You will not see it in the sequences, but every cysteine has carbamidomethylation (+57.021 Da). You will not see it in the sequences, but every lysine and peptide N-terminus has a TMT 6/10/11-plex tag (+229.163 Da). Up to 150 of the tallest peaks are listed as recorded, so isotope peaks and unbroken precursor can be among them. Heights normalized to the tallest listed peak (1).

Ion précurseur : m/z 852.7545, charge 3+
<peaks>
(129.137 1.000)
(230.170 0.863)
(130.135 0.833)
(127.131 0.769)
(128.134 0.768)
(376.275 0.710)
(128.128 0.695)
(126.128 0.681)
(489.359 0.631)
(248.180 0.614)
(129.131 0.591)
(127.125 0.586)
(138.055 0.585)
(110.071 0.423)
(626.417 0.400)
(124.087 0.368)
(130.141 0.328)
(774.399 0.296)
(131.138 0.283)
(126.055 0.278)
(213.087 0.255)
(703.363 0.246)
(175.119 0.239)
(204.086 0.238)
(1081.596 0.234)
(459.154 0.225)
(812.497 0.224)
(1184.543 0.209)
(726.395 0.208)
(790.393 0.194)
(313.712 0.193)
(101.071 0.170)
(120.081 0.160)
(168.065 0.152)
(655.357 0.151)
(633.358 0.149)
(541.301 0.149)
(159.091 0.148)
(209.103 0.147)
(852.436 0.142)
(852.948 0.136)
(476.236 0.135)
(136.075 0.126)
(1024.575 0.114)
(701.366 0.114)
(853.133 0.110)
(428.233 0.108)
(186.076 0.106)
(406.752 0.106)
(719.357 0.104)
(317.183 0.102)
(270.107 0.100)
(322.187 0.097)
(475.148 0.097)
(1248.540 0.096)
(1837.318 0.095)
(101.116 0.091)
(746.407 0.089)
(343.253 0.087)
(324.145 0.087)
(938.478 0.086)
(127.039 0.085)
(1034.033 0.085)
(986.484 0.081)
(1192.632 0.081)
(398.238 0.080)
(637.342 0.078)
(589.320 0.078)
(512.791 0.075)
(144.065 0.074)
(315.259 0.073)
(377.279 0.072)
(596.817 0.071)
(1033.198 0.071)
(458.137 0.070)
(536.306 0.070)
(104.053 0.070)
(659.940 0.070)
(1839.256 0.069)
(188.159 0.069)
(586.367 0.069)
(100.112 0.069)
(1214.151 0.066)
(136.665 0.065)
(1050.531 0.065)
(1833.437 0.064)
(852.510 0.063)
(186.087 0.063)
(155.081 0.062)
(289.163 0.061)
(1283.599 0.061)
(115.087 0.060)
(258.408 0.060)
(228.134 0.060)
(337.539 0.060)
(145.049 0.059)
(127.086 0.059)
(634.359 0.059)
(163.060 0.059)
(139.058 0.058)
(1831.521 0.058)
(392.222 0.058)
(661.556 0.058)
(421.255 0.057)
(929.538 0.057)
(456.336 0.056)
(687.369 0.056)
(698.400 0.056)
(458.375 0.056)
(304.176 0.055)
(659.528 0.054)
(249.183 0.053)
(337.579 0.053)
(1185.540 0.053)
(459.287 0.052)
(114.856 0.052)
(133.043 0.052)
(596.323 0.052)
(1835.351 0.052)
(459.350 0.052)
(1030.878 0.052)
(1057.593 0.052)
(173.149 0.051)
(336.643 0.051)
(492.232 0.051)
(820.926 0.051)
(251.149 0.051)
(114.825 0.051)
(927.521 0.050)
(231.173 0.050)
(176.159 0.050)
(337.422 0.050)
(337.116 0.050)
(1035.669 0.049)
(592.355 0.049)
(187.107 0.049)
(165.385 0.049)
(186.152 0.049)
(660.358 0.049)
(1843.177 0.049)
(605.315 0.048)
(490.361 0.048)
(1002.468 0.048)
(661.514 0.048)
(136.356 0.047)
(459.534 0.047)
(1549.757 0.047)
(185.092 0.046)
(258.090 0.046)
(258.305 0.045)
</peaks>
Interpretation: MDINAPDM(ox)DVQGPDWHLK, near certain
PTMs: oxidation on M8 | Monoisotopic mass: 2555.2554 Da | Precursor error: -5.4 ppm | Explained intensity: 57% | Source protein: AHNAK nucleoprotein (Ahnak, E9Q616) | Taxon: Mus musculus | Measured neutral mass: 2555.242 Da
Explained peaks: imm Q (101.071), imm M (104.053), imm H (110.071), reporter (126.128), reporter (127.125), reporter (127.131), reporter (128.128), reporter (128.134), reporter (129.131), reporter (129.137), reporter (130.135), reporter (130.141), reporter (131.138), imm W (159.091), whole tag (230.170), whole tag+i (231.173), int. GPD (270.107), y3(2+) (313.712), y1 (376.275), y1+i (377.279), y4-NH3(2+) (398.238), y4(2+) (406.752), int. PDM(ox)D (475.148), b2 (476.236), y2 (489.359), y2+i (490.361), y6(2+) (512.791), y7(2+) (541.301), b3 (589.320), y8-H2O(2+) (596.323), y8-NH3(2+) (596.817), y3 (626.417), b4 (703.363), a5 (746.407), b5 (774.399), y4 (812.497), y5 (927.521), b7 (986.484), y6 (1024.575), y7 (1081.596), b9-CH4SO (1184.543), b9-CH4SO+i (1185.540), y8-NH3 (1192.632), b9 (1248.540)

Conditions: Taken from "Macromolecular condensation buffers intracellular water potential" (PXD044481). Sample origin: Mus musculus. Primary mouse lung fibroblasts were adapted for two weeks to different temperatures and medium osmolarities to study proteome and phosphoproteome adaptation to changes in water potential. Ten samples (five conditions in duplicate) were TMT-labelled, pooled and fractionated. Recorded for this sample: material: primary lung fibroblasts; tmt channels: control, hypoosmotic, hyperosmotic, low temperature, high temperature (duplicates) mixed in one run. Protease for the digest: trypsin. Acquisition details: instrument Q Exactive, fragmentation HCD.